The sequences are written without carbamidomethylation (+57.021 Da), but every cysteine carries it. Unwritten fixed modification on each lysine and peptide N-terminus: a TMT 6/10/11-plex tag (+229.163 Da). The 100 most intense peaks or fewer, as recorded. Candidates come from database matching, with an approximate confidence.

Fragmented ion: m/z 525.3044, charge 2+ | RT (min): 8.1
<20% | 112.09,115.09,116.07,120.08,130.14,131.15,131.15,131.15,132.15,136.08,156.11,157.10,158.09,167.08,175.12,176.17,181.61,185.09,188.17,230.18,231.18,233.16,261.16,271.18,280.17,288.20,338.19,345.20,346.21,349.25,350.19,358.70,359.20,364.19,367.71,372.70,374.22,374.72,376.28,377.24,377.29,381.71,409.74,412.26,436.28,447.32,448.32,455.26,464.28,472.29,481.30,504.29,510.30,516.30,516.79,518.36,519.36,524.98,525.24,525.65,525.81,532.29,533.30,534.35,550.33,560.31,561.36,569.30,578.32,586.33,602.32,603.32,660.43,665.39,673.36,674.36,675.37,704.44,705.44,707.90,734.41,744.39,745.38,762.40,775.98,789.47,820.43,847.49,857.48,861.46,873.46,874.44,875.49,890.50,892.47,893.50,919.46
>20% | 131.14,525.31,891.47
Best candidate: FSNPSLR
Assignment confidence: high, 95%
Calculated mass: 1048.5868 Da | Bonds covered: 6 of 6 | Protein match: D-mannonate oxidoreductase (uxuB, P39160) | Protein positions: 358-364 | Species: Escherichia coli | Neutral mass: 1048.594 Da | Residues the ladder does not order: none
Marked peaks: 112.09 [imm(R-NH3)], 120.08 [imm(F)], 130.14 [tag reporter], 131.14 [tag reporter], 131.15 [tag reporter], 131.15 [tag reporter], 131.15 [tag reporter], 157.10 [int. PS-CO], 158.09 [y(1)-NH3], 167.08 [int. PS-H2O], 175.12 [y(1)], 185.09 [int. PS], 271.18 [y(2)-NH3], 288.20 [y(2)], 349.25 [a(1)], 377.24 [b(1)], 436.28 [a(2)], 455.26 [y(4)-NH3], 464.28 [b(2)], 472.29 [y(4)], 516.30 [precursor-H2O++], 516.79 [precursor-NH3++], 525.31 [precursor++], 525.81 [precursor++ isotope], 550.33 [a(3)], 560.31 [b(3)-H2O], 569.30 [y(5)-NH3], 578.32 [b(3)], 586.33 [y(5)], 673.36 [y(6)], 674.36 [y(6) isotope], 675.37 [b(4)], 734.41 [a(5)], 744.39 [b(5)-H2O], 745.38 [b(5)-NH3], 762.40 [b(5)], 847.49 [a(6)], 857.48 [b(6)-H2O], 875.49 [b(6)]

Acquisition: Sampled organism(s): Escherichia coli. The peptides come from proteins digested with trypsin. Precursors were fragmented using HCD; instrument: Orbitrap Fusion.